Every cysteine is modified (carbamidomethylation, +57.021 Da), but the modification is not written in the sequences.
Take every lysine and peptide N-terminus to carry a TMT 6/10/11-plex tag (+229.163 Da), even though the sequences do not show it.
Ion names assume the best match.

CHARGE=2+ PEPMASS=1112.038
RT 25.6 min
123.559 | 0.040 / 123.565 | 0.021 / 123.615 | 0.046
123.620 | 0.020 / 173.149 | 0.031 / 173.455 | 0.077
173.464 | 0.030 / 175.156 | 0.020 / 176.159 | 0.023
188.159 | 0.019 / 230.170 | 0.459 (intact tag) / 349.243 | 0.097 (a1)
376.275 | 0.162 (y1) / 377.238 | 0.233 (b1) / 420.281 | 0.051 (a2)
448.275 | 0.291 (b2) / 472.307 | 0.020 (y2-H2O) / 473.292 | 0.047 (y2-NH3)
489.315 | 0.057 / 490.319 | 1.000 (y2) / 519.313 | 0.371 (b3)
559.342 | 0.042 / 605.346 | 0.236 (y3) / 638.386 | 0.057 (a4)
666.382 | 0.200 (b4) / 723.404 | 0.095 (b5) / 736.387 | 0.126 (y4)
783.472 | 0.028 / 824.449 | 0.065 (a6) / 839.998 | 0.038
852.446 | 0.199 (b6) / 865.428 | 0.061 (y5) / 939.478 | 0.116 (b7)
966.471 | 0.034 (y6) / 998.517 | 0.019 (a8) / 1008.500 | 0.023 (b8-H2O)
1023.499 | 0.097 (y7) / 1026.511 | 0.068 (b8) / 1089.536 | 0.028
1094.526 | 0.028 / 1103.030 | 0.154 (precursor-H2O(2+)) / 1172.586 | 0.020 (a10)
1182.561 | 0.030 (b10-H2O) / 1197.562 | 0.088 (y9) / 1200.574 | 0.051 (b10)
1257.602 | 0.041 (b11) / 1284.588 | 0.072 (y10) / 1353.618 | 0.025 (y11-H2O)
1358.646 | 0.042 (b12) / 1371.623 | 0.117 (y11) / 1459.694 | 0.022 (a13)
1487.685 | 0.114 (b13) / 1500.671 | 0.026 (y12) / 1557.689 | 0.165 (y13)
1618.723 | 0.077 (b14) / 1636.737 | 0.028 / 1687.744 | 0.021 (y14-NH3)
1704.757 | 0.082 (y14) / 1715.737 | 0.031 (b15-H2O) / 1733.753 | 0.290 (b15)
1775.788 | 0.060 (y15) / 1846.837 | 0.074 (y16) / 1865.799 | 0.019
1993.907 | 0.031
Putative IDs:
* FAAFGESSSSGTEMN[+0.9840]NK	0.99
Modified residues: deamidation on N15
Theoretical neutral mass: 2222.0567 Da
Bond coverage: 15 of 16
Species: Homo sapiens
Residues the ladder does not order: none

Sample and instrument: The sample was prepared from Homo sapiens. Proteins were cut into peptides with trypsin. The spectra come from Orbitrap Fusion, and fragmentation was by HCD.